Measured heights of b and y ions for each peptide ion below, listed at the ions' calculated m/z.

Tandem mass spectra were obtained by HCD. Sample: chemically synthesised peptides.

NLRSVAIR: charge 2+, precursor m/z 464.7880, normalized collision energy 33
175.119 : 999 "y1"
228.134 : 60 "b2"
288.203 : 70 "y2"
351.224 : 50 "y6++"
359.240 : 110 "y3"
384.235 : 70 "b3"
407.767 : 50 "y7++"
458.309 : 100 "y4"
471.267 : 50 "b4"
545.341 : 470 "y5"
570.336 : 90 "b5"
641.373 : 589 "b6"
754.457 : 290 "b7"

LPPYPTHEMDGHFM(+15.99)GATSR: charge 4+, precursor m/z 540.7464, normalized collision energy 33
175.119 : 110 "y1"
211.144 : 300 "b2"
363.199 : 90 "y3"
393.184 : 110 "y7++"
434.236 : 30 "y4"
461.714 : 90 "y8++"
490.224 : 300 "y9++"
491.257 : 500 "y5"
497.875 : 400 "y13+++"
508.231 : 80 "b13+++"
531.558 : 150 "y14+++"
547.738 : 110 "y10++"
563.908 : 999 "y15+++"
613.258 : 250 "y11++"
618.263 : 440 "y16+++"
638.293 : 260 "y6"
650.614 : 330 "y17+++"
677.779 : 320 "y12++"
682.965 : 160 "y18+++"
746.309 : 360 "y13++"
785.361 : 230 "y7"
796.833 : 160 "y14++"
845.359 : 719 "y15++"
922.420 : 30 "y8"
926.891 : 90 "y16++"
979.441 : 70 "y9"
1094.468 : 30 "y10"
1225.509 : 90 "y11"
1354.551 : 40 "y12"

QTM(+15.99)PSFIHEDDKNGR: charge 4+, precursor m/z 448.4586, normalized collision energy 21
230.114 : 24 "b2"
237.643 : 36 "y4++"
295.156 : 333 "y5++"
324.149 : 24 "y8+++"
346.183 : 59 "y3"
361.844 : 24 "y9+++"
410.867 : 24 "y10+++"
417.191 : 24 "y7++"
439.878 : 36 "y11+++"
472.229 : 999 "y12+++"
485.720 : 155 "y8++"
521.240 : 95 "y13+++"
542.263 : 59 "y9++"
554.923 : 24 "y14+++"
601.761 : 36 "b10++"
615.797 : 95 "y10++"
659.313 : 48 "y11++"
707.839 : 71 "y12++"

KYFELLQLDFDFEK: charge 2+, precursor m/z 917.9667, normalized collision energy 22
147.113 : 410 "y1"
276.155 : 280 "y2"
292.166 : 400 "b2"
423.224 : 599 "y3"
439.234 : 220 "b3"
538.251 : 330 "y4"
568.277 : 380 "b4"
681.361 : 729 "b5"
685.319 : 999 "y5"
772.388 : 80 "y12++"
794.445 : 959 "b6"
800.346 : 619 "y6"
853.919 : 310 "y13++"
913.430 : 749 "y7"
922.503 : 519 "b7"
1035.587 : 529 "b8"
1041.489 : 859 "y8"
1150.614 : 759 "b9"
1154.573 : 979 "y9"
1267.657 : 400 "y10"
1297.683 : 100 "b10"
1396.699 : 100 "y11"
1412.710 : 350 "b11"
1543.768 : 380 "y12"

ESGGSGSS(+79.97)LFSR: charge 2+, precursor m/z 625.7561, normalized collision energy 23
175.119 : 260 "y1"
217.082 : 250 "b2"
262.151 : 809 "y2"
331.125 : 120 "b4"
409.219 : 999 "y3"
460.697 : 160 "y8++"
489.208 : 120 "y9++"
517.719 : 599 "y10++"
522.303 : 220 "y4"
561.235 : 200 "y11++"
776.334 : 220 "y6"
833.355 : 519 "y7"
920.387 : 240 "y8"
977.409 : 200 "y9"
1034.430 : 300 "y10"

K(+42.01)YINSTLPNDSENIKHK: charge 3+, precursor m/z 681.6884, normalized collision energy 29
147.113 : 90 "y1"
284.172 : 170 "y2"
334.176 : 470 "b2"
412.267 : 90 "y3"
447.260 : 180 "b3"
542.773 : 30 "y9++"
561.303 : 70 "b4"
591.299 : 999 "y10++"
647.841 : 180 "y11++"
648.335 : 50 "b5"
698.365 : 40 "y12++"
741.881 : 200 "y13++"
768.436 : 30 "y6"
798.902 : 380 "y14++"
855.444 : 699 "y15++"
936.976 : 160 "y16++"
970.495 : 100 "y8"
1084.538 : 110 "y9"
1181.591 : 919 "y10"

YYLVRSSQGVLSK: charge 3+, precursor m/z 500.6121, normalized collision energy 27
147.113 : 20 "y1"
234.145 : 40 "y2"
327.134 : 100 "b2"
347.229 : 30 "y3"
481.275 : 30 "y9++"
503.319 : 20 "y5"
530.809 : 170 "y10++"
587.351 : 999 "y11++"
668.883 : 340 "y12++"

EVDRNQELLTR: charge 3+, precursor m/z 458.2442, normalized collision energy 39
175.119 : 789 "y1"
195.129 : 20 "y3++"
229.118 : 10 "b2"
276.167 : 519 "y2"
389.251 : 999 "y3"
500.246 : 50 "b4"
502.335 : 789 "y4"
515.294 : 170 "y8++"
572.807 : 280 "y9++"
614.289 : 140 "b5"
622.341 : 80 "y10++"
631.377 : 210 "y5"
759.436 : 30 "y6"
871.390 : 40 "b7"
873.479 : 60 "y7"

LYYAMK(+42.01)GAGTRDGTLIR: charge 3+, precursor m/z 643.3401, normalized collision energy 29
175.119 : 30 "y1"
277.155 : 140 "b2"
440.218 : 30 "b3"
494.780 : 20 "y9++"
511.255 : 10 "b4"
530.299 : 20 "y10++"
558.810 : 140 "y11++"
559.356 : 40 "y5"
643.862 : 180 "y12++"
709.383 : 290 "y13++"
744.901 : 509 "y14++"
826.433 : 999 "y15++"
907.965 : 160 "y16++"

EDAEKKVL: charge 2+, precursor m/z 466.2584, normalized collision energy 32
132.102 : 999 "y1"
231.170 : 340 "y2"
245.077 : 529 "b2"
308.705 : 40 "y5++"
316.114 : 200 "b3"
344.224 : 699 "y6++"
359.265 : 450 "y3"
400.711 : 460 "b7++"
401.737 : 519 "y7++"
445.157 : 120 "b4"
487.360 : 460 "y4"
573.251 : 30 "b5"
616.403 : 150 "y5"
687.440 : 310 "y6"
701.346 : 330 "b6"
800.415 : 450 "b7"
802.467 : 130 "y7"

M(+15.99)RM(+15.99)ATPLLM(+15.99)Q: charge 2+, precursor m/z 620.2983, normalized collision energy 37
147.076 : 460 "y1"
294.112 : 999 "y2"
304.144 : 40 "b2"
312.136 : 130 "b5++"
360.662 : 170 "b6++"
407.196 : 140 "y3"
417.204 : 90 "b7++"
451.179 : 20 "b3"
473.746 : 80 "b8++"
522.216 : 50 "b4"
617.333 : 150 "y5"
623.264 : 509 "b5"
833.401 : 749 "b7"
946.485 : 260 "b8"
1093.520 : 20 "b9"

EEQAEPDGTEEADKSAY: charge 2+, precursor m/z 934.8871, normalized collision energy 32
182.081 : 90 "y1"
253.118 : 40 "y2"
259.092 : 180 "b2"
387.151 : 360 "b3"
458.188 : 310 "b4"
468.245 : 110 "y4"
507.225 : 10 "y9++"
583.272 : 110 "y5"
587.231 : 160 "b5"
641.775 : 100 "y12++"
654.309 : 110 "y6"
783.352 : 80 "y7"
912.395 : 60 "y8"
957.380 : 10 "b9"
1013.442 : 40 "y9"
1070.464 : 150 "y10"
1185.491 : 50 "y11"
1282.543 : 999 "y12"
1411.586 : 80 "y13"
1482.623 : 80 "y14"